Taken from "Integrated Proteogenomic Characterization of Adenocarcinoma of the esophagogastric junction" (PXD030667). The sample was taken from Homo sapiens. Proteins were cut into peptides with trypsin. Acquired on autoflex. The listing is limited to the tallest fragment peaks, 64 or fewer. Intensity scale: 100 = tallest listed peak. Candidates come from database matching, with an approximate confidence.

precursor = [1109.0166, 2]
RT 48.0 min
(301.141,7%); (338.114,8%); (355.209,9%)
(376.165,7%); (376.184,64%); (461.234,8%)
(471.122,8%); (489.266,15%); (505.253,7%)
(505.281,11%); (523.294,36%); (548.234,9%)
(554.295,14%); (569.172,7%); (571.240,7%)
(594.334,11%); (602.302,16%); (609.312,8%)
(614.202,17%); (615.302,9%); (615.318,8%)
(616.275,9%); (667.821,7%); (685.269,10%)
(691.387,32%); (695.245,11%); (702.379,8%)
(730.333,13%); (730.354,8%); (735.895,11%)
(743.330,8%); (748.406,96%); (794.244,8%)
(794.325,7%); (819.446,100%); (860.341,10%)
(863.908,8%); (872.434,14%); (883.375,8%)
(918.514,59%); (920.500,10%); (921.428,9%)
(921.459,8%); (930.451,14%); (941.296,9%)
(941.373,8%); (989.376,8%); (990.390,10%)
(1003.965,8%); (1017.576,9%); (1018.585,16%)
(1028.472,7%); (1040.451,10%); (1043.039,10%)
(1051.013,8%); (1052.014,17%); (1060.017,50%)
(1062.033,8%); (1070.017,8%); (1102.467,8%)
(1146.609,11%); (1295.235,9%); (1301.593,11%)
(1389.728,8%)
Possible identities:
1) IFDLGS(ph)DNEEVVAGPAPAHAK	secure
Modifications: phosphorylation on S6; Explained intensity: 56%; Cleavages seen: 12 of 20; Source protein: F-box/WD repeat-containing protein 5 (FBXW5, Q969U6); Residues whose order the peaks leave open: I1-D3, G5-D7, N8-E9, P17-A18, H19-K21
Marked peaks:
m/z 355.209: y3
m/z 376.184: b3
m/z 489.266: b4
m/z 523.294: y5
m/z 594.334: y6
m/z 615.318: b6-H3PO4
m/z 691.387: y7
m/z 730.333: b7-H3PO4
m/z 748.406: y8
m/z 819.446: y9
m/z 872.434: y18-H3PO4^2
m/z 918.514: y10
m/z 921.428: y18^2
m/z 1017.576: y11
m/z 1060.017: prec-H3PO4^2
m/z 1102.467: b10-H3PO4
m/z 1146.609: y12
m/z 1389.728: y14